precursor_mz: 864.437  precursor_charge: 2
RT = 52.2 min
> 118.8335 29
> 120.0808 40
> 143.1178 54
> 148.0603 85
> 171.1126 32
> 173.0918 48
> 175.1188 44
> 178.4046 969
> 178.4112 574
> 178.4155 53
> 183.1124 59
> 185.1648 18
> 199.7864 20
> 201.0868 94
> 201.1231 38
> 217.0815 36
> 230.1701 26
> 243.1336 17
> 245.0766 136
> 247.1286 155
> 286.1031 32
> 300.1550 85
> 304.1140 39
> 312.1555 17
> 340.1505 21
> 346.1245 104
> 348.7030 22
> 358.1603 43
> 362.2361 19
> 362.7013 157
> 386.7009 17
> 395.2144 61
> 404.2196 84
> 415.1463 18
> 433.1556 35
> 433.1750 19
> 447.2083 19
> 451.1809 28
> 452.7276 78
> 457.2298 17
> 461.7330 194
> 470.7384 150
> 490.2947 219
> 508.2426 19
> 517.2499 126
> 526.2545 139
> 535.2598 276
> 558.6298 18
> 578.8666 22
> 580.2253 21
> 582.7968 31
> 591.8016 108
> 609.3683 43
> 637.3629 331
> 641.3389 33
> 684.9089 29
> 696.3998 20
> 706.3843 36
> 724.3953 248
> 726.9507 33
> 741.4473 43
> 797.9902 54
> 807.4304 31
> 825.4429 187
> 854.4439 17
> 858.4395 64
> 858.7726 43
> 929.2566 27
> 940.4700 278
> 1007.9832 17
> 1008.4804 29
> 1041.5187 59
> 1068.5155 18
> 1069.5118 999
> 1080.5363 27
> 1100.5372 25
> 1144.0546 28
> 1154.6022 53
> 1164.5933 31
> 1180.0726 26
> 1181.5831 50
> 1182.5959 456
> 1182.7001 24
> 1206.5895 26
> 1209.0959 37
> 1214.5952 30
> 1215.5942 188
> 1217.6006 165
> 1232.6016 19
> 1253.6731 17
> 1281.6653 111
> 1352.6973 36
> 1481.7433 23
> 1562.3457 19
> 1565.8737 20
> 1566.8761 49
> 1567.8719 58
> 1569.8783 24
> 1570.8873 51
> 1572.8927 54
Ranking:
* [TMTpro]-GQFSTDELVAEVE	0.99
PTMs: a TMTpro tag on the N-terminus | Molecular formula: C69[13C]7H119N15[15N]2O28 | Explained intensity: 43% | Bonds covered: 12 of 12 | Measured neutral mass: 1726.859 Da | Termini: one end was not made by the enzyme
Matched peaks: b7 = 1069.5118; b8 = 1182.5959; b3 = 637.3629; b6 = 940.4700; b4 = 724.3953; b2 = 490.2947; b5 = 825.4429; y2 = 247.1286; b9 = 1281.6653; int(TDE) = 346.1245; y1 = 148.0603; int(VAE) = 300.1550; a7 = 1041.5187; a8 = 1154.6022; y3-H2O = 358.1603; a3 = 609.3683; F immonium = 120.0808; int(STD) = 304.1140; b4-H2O = 706.3843; b10 = 1352.6973; int(STDE) = 433.1556; int(STD-H2O) = 286.1031; b5-H2O = 807.4304; b8-H2O = 1164.5933; int(FSTD) = 451.1809; b11 = 1481.7433; a4 = 696.3998; b1 = 362.2361; y4 = 447.2083; a9 = 1253.6731; int(DELV) = 457.2298

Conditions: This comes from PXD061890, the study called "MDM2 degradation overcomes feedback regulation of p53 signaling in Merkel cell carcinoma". Sample from Homo sapiens. The study tests whether degrading MDM2 (KTX-049, KT-253) activates p53 more potently than inhibiting it (DS-3032) in Merkel cell carcinoma. In this dataset, virus-positive MCC cell lines MKL-1 and WaGa were treated in triplicate with DMSO, KTX-049 or DS-3032 for 1 or 24 h. Their proteomes were profiled by TMT multiplexing, with each run being one fraction of a cell-line plex. The digest was prepared with trypsin. Fragmentation was carried out by HCD, with Orbitrap Fusion Lumos as the instrument.